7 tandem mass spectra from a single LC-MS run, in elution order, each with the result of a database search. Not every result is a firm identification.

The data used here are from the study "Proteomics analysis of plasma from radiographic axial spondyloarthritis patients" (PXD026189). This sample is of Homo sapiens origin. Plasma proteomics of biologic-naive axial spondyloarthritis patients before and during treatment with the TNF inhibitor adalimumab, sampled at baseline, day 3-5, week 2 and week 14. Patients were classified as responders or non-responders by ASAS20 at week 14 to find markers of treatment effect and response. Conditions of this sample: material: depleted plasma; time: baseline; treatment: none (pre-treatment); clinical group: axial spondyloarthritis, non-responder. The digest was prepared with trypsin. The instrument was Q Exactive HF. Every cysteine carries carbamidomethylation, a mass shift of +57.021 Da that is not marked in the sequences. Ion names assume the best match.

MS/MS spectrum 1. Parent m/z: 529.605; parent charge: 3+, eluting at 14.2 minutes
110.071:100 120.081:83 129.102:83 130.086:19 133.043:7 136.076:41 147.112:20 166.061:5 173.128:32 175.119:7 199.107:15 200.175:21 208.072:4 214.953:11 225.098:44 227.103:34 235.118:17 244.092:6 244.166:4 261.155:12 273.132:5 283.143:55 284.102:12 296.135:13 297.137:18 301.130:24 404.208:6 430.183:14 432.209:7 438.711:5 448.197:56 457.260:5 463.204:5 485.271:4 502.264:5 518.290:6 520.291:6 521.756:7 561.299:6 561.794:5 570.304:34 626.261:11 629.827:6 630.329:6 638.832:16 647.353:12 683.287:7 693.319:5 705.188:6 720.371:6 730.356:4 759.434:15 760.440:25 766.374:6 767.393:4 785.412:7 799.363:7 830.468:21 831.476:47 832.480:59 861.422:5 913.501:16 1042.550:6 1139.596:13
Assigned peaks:
147.11 → y1 +K
261.16 → y2 +N
785.41 → y7
913.50 → y8 +K
457.26 → y8^2
1042.55 → y9 +E
1139.60 → y10 +P
570.30 → y10^2
638.83 → y11^2 +H
720.37 → y12^2 +Y
448.20 → b3 +FYH
273.13 → b4^2 +P
129.10 → y1-H2O
130.09 → y1-NH3
767.39 → y7-H2O
561.30 → y10-H2O^2
561.79 → y10-NH3^2
629.83 → y11-H2O^2
630.33 → y11-NH3^2
430.18 → b3-H2O
283.14 → a2
199.11 → internal PE-CO
227.10 → internal PE
235.12 → internal HP
301.13 → internal YH
110.07 → immonium H
120.08 → immonium F
136.08 → immonium Y
Best candidate: FYHPEKED[-18.0106]GKLNK (0.55); else FYHPEKE[-18.0106]DGKLNK (0.30)
Same sequence; the site is what is uncertain.

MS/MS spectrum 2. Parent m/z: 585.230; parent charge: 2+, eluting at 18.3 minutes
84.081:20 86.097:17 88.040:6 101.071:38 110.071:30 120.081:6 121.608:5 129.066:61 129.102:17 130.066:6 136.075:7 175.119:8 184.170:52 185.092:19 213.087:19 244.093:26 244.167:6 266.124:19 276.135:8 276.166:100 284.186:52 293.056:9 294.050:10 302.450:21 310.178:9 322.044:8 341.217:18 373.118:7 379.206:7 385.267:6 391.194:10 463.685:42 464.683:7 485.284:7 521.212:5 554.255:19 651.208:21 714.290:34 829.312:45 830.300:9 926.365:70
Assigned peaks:
175.12 → y1 +R
276.17 → y2 +T
391.19 → y3 +D
554.26 → y4 +Y
714.29 → y5 +C
829.31 → y6 +D
926.37 → y7 +P
463.69 → y7^2
129.07 → b2 +GA
244.09 → b3 +D
101.07 → a2
185.09 → internal DP-CO
213.09 → internal DP
373.12 → internal PDC
651.21 → internal PDCYD
88.04 → immonium D
136.08 → immonium Y
Best candidate: GADPDCYDTR (0.99)

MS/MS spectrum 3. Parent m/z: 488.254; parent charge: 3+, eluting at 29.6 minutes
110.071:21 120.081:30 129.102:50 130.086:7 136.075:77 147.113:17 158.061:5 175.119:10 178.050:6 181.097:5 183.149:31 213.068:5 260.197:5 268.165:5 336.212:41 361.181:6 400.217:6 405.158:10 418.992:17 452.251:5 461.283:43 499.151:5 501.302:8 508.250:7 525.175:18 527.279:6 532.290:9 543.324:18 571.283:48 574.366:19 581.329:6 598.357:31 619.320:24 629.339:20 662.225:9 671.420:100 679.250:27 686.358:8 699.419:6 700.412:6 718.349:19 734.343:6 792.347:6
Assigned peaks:
147.11 → y1 +K
461.28 → y4 +GTR
574.37 → y5 +I
671.42 → y6 +P
336.21 → y6^2
525.18 → b4
679.25 → b6 +PG
129.10 → y1-H2O
130.09 → y1-NH3
662.23 → b6-NH3
268.17 → internal PGI
136.08 → immonium Y
Best candidate: YCSNPGIPIGTRK (0.99)

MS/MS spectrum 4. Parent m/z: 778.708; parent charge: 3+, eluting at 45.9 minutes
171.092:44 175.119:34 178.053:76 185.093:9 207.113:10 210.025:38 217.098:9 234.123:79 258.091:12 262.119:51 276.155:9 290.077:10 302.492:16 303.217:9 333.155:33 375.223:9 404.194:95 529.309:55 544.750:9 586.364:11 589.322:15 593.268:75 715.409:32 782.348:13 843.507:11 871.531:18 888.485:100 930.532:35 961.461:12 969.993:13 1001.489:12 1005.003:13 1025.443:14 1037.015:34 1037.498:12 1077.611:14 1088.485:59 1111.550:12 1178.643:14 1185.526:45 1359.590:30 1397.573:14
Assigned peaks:
175.12 → y1 +R
586.36 → y5
715.41 → y6 +Q[+0.9840]
843.51 → y7 +K
930.53 → y8 +S
1077.61 → y9 +F
1178.64 → y10 +T
1001.49 → y17^2
1037.02 → y18^2 +A
262.12 → b2 +NF
333.16 → b3 +A
1025.44 → b9
1005.00 → y18-CH4SO^2
234.12 → a2
Best candidate: NFATSNKM[+15.9949]DMTFSKQ[+0.9840]NALLR (0.80); else NFATSNKMDM[+15.9949]TFSKQ[+0.9840]NALLR (0.10)
Same sequence; the site is what is uncertain.

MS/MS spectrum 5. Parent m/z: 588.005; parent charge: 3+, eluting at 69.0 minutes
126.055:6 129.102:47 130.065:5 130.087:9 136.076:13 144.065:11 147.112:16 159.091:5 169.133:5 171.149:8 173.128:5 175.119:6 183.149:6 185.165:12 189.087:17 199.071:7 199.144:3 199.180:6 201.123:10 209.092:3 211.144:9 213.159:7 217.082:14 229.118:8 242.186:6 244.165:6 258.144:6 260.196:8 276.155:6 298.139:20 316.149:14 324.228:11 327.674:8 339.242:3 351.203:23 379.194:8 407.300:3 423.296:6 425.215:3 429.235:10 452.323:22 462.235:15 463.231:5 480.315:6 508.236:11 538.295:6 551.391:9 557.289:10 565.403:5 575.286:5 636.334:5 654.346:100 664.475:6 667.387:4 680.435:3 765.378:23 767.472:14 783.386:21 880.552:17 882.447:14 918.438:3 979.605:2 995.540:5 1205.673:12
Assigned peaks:
147.11 → y1 +K
276.16 → y2 +E
557.29 → y5 +E[-18.0106]GL
654.35 → y6 +P
327.67 → y6^2
783.39 → y7 +E
882.45 → y8 +V
995.54 → y9 +L
1205.67 → y11 +PL
667.39 → y12^2 +K
217.08 → b2 +DT
316.15 → b3 +V
429.24 → b4 +I
767.47 → b7 +KPL
880.55 → b8 +L
979.61 → b9 +V
129.10 → y1-H2O
130.09 → y1-NH3
258.14 → y2-H2O
636.33 → y6-H2O
765.38 → y7-H2O
199.07 → b2-H2O
298.14 → b3-H2O
189.09 → a2
173.13 → internal TV-CO
183.15 → internal PL-CO
185.17 → internal VI-CO
201.12 → internal TV
209.09 → internal PE[-18.0106]
211.14 → internal PL
213.16 → internal VI
229.12 → internal VE
242.19 → internal IK
324.23 → internal PLL
379.19 → internal PE[-18.0106]GL
423.30 → internal PLLV
452.32 → internal IKPL
508.24 → internal PE[-18.0106]GLE
Best candidate: DTVIKPLLVEPE[-18.0106]GLEK (0.80); else DTVIKPLLVEPEGLE[-18.0106]K (0.05)
Same sequence; the site is what is uncertain.

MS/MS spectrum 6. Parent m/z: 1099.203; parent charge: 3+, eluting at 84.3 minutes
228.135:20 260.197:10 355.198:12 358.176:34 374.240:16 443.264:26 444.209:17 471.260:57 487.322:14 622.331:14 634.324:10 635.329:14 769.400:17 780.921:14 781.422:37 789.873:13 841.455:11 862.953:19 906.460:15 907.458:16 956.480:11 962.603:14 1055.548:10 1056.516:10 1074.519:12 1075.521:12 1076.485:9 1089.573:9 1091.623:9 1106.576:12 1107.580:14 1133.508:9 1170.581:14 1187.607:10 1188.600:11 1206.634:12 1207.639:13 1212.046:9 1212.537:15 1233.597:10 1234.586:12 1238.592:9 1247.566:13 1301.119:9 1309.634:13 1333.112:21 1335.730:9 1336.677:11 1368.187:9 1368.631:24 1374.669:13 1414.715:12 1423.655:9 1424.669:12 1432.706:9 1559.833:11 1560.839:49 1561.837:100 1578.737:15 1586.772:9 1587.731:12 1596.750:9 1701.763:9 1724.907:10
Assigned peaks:
841.46 → y6
956.48 → y7 +D
1055.55 → y8 +V
1170.58 → y9 +D
1374.67 → y11 +GF
1578.74 → y13 +GM[+15.9949]
789.87 → y13^2
1234.59 → y21^2
1056.52 → b9
1238.59 → b11-H2O
1586.77 → b14-NH3
Best candidate: N[+0.9840]VKENIQDNISLFSLGM[+15.9949]GFDVDYDFLKR as its M+1 isotope (0.50); else NVKENIQ[+0.9840]DNISLFSLGM[+15.9949]GFDVDYDFLKR as its M+1 isotope (0.30)

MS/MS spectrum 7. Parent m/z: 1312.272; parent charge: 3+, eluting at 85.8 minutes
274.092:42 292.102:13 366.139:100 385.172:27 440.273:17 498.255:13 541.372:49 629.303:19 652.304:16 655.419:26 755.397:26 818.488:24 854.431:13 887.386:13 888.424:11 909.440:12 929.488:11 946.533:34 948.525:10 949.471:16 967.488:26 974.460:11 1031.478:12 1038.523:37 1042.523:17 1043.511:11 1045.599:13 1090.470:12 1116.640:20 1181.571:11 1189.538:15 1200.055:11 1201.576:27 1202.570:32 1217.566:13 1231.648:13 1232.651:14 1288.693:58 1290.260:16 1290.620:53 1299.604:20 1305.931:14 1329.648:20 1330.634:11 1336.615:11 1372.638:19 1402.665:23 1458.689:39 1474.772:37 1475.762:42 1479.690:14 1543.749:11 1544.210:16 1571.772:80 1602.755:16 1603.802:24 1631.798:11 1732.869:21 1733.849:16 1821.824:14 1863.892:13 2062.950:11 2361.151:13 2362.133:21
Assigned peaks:
440.27 → y3 +HRK
755.40 → y5 +WE
1042.52 → y8 +GMV
1202.57 → y9 +C
1402.67 → y11 +SL
909.44 → y15^2
1031.48 → y17^2 +DE
1217.57 → y20^2 +QMI
1372.64 → y22^2 +FY
1479.69 → y24^2 +DV
1544.21 → y25^2 +E
1090.47 → b9
1189.54 → b10 +V
1336.62 → b11 +F
967.49 → y7-H2O
1305.93 → precursor-NH3^3
Best candidate: VKDM[+15.9949]ENLEDVFYQMIDESQSLSLCGMVWEHRK as its M+2 isotope (0.90)